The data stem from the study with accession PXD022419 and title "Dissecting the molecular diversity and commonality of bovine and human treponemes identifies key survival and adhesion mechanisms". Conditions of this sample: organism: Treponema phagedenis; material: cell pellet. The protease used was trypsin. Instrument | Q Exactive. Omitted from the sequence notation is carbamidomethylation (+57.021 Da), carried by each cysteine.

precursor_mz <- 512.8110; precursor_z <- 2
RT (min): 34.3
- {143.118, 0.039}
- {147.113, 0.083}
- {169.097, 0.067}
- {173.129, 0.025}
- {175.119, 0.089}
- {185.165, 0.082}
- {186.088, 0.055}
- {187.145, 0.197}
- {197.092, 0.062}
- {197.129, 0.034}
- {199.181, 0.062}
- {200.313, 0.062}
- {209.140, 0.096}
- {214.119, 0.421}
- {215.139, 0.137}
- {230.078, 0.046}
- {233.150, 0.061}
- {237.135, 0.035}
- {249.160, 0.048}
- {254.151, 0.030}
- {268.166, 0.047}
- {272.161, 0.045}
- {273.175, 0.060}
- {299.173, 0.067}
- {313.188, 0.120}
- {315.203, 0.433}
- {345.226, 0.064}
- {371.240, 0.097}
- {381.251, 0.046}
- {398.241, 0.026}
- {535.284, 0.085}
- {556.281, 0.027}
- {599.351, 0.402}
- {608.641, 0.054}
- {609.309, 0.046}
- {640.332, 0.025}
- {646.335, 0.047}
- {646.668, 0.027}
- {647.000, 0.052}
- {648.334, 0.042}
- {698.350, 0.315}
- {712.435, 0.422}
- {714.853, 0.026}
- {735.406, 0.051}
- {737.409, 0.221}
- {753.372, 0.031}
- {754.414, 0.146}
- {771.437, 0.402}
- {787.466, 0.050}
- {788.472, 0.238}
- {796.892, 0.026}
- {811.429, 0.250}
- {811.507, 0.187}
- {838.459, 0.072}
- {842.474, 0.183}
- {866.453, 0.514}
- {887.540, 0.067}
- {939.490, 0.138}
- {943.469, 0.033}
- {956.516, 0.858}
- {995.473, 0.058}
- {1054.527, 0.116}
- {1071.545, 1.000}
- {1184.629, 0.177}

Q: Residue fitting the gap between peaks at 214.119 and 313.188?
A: The separation is 99.069, consistent with valine (V) at residue mass 99.068.

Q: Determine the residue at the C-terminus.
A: Lysine, K.

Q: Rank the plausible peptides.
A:
* VNVIGQVPAK (0.99)

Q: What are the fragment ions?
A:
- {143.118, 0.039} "?"
- {147.113, 0.083} "y1"
- {169.097, 0.067} "?"
- {173.129, 0.025} "?"
- {175.119, 0.089} "?"
- {185.165, 0.082} "?"
- {186.088, 0.055} "?"
- {187.145, 0.197} "?"
- {197.092, 0.062} "b2-NH3"
- {197.129, 0.034} "?"
- {199.181, 0.062} "?"
- {200.313, 0.062} "?"
- {209.140, 0.096} "?"
- {214.119, 0.421} "b2"
- {215.139, 0.137} "?"
- {230.078, 0.046} "?"
- {233.150, 0.061} "?"
- {237.135, 0.035} "?"
- {249.160, 0.048} "?"
- {254.151, 0.030} "?"
- {268.166, 0.047} "internal VPA"
- {272.161, 0.045} "?"
- {273.175, 0.060} "?"
- {299.173, 0.067} "internal IGQ"
- {313.188, 0.120} "b3"
- {315.203, 0.433} "y3"
- {345.226, 0.064} "?"
- {371.240, 0.097} "?"
- {381.251, 0.046} "?"
- {398.241, 0.026} "internal VIGQ"
- {535.284, 0.085} "?"
- {556.281, 0.027} "?"
- {599.351, 0.402} "y6"
- {608.641, 0.054} "?"
- {609.309, 0.046} "?"
- {640.332, 0.025} "?"
- {646.335, 0.047} "?"
- {646.668, 0.027} "?"
- {647.000, 0.052} "?"
- {648.334, 0.042} "?"
- {698.350, 0.315} "?"
- {712.435, 0.422} "y7"
- {714.853, 0.026} "?"
- {735.406, 0.051} "?"
- {737.409, 0.221} "?"
- {753.372, 0.031} "?"
- {754.414, 0.146} "?"
- {771.437, 0.402} "?"
- {787.466, 0.050} "?"
- {788.472, 0.238} "?"
- {796.892, 0.026} "?"
- {811.429, 0.250} "?"
- {811.507, 0.187} "y8"
- {838.459, 0.072} "?"
- {842.474, 0.183} "?"
- {866.453, 0.514} "?"
- {887.540, 0.067} "?"
- {939.490, 0.138} "?"
- {943.469, 0.033} "?"
- {956.516, 0.858} "?"
- {995.473, 0.058} "?"
- {1054.527, 0.116} "?"
- {1071.545, 1.000} "?"
- {1184.629, 0.177} "?"